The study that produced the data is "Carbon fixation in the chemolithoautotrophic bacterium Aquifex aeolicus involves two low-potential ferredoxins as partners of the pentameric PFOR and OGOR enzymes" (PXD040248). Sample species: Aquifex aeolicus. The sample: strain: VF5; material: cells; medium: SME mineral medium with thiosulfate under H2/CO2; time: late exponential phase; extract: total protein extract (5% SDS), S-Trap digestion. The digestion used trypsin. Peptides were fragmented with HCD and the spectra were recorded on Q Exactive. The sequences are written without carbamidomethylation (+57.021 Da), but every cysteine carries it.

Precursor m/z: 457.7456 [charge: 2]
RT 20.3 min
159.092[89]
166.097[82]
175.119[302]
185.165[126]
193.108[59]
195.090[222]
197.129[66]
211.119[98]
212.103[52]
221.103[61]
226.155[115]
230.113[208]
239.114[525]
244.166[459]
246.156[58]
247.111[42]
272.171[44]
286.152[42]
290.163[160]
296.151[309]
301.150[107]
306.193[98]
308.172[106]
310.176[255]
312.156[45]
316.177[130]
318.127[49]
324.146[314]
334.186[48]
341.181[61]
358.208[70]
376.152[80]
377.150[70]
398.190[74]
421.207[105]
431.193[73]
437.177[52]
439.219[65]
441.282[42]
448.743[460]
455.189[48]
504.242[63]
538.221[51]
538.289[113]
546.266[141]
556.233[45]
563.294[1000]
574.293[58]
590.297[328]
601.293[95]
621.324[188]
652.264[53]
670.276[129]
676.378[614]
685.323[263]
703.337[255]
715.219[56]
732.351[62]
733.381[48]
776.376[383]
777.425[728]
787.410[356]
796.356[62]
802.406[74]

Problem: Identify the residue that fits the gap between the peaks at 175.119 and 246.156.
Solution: A difference of 71.037 is observed; it matches alanine (A), residue mass 71.037.

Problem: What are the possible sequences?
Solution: HTIPYGAR (0.99)

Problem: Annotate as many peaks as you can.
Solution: y1 (175.119), y2 (246.156), y5 (563.294), y6 (676.378), y7 (777.425), b2 (239.114), y3-17 (286.152), y5-17 (546.266), b2-18 (221.103), b3-18 (334.186), a2 (211.119), precursor-18^2+ (448.743)
Probable second peptide in the scan: HWMTNPK, charge 2, m/z 457.22; its peaks: y2 (244.166), b2 (324.146), y3 (358.208), b3 (455.189), b4 (556.233), y5 (590.297), b5 (670.276), y6 (776.376)